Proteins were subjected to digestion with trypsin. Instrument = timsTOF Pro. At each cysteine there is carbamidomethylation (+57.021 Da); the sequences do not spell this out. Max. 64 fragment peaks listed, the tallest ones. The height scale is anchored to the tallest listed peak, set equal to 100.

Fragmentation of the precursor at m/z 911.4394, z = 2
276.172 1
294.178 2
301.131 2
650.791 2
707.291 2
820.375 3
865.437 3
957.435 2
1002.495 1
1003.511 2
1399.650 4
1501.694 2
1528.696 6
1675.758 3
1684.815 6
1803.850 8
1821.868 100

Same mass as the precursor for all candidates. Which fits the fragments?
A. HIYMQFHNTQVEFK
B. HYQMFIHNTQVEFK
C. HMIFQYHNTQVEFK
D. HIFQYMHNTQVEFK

Final answer: B, HYQMFIHNTQVEFK. The b and y ion matches total 10 for A, 12 for B, 10 for C and 10 for D.

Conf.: high, 99%
Annotation:
| m/z | ion |
|---|---|
| 294.18 | y2 |
| 865.44 | y7 |
| 1002.50 | y8 |
| 1684.82 | y13 |
| 301.13 | b2 |
| 707.29 | b5 |
| 820.38 | b6 |
| 957.44 | b7 |
| 650.79 | b10²⁺ |
| 1399.65 | b11 |
| 1528.70 | b12 |
| 1675.76 | b13 |
| 1821.87 | p |